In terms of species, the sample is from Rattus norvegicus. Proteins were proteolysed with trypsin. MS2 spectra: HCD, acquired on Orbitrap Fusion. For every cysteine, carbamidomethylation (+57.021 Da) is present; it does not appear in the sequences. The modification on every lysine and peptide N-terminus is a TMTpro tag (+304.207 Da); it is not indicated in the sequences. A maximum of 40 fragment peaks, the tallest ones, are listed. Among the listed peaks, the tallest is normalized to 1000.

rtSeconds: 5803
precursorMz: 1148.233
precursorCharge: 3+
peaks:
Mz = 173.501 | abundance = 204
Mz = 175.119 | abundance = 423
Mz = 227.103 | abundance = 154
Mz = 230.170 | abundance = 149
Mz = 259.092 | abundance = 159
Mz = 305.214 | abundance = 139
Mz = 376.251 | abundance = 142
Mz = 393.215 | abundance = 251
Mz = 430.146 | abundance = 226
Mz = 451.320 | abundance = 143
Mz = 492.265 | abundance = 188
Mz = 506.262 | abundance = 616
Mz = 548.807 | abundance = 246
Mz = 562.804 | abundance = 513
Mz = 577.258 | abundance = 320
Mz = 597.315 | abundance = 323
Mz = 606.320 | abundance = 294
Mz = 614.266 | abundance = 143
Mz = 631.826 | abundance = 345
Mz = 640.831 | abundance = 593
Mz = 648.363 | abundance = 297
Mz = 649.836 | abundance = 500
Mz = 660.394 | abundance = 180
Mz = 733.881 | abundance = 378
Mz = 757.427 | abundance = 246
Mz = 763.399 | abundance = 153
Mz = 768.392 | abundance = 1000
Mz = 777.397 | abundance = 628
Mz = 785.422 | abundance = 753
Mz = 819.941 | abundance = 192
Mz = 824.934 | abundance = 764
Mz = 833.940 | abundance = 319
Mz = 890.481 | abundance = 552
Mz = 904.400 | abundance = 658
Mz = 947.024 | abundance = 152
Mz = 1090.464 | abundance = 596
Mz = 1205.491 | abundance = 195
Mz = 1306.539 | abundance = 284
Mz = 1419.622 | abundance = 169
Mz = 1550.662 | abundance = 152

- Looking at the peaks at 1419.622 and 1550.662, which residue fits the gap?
  The gap comes to 131.040. The residue that fits is methionine (M), residue mass 131.040.

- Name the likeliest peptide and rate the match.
  AQGSHPELSSPASILIMLTDGEPTEGETDR
Certainty: confident

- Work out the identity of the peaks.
  175.119 = y1; 227.103 = PE internal; 305.214 = whole tag; 376.251 = b1; 393.215 = b5 2+; 506.262 = b7 2+; 562.804 = b8 2+; 577.258 = y5; 597.315 = b9-H2O 2+; 606.320 = b9 2+; 640.831 = b10-H2O 2+; 648.363 = b4; 649.836 = b10 2+; 733.881 = b12 2+; 757.427 = a5; 768.392 = b5-NH3; 777.397 = b13 2+; 785.422 = b5; 824.934 = b14-H2O 2+; 833.940 = b14 2+; 890.481 = b15 2+; 904.400 = y8; 947.024 = b16 2+; 1090.464 = y10; 1205.491 = y11; 1306.539 = y12; 1419.622 = y13; 1550.662 = y14

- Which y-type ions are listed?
  y1, y5, y8, y10, y11, y12, y13 and y14.